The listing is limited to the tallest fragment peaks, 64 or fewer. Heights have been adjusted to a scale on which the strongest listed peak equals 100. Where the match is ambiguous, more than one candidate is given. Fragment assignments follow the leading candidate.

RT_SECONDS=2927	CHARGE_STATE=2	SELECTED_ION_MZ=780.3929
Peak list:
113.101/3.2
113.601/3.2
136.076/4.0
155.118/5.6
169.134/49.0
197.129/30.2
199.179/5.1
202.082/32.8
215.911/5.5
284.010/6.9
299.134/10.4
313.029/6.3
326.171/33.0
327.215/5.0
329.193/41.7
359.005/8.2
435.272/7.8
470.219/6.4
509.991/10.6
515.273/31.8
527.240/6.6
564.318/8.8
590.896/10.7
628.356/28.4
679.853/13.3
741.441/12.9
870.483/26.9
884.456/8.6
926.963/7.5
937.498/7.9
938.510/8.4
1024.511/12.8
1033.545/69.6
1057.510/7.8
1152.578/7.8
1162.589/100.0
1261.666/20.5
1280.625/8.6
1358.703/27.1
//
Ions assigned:
  329.193 y3
  515.273 y4
  628.356 y5
  741.441 y6
  870.483 y7
  1033.545 y8
  1162.589 y9
  1261.666 y10
  1358.703 y11
  679.853 y11 2+
  202.082 b2
  299.134 b3
  527.240 b5
  169.134 internal-PV-CO
  197.129 internal-PV
  326.171 internal-PVE
  136.076 immonium Y
Matches:
  SNPVEYELLWGPR 0.90
Modified residues: none
Calculated monoisotopic mass: 1558.7780 Da
Share of listed intensity explained: 77%
Backbone bonds with an ion: 9 of 12
Species: Homo sapiens
Residues whose order the peaks leave open: S1-N2, G11-R13

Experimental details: The sample under study is from Homo sapiens. MS2 fragmentation method: HCD.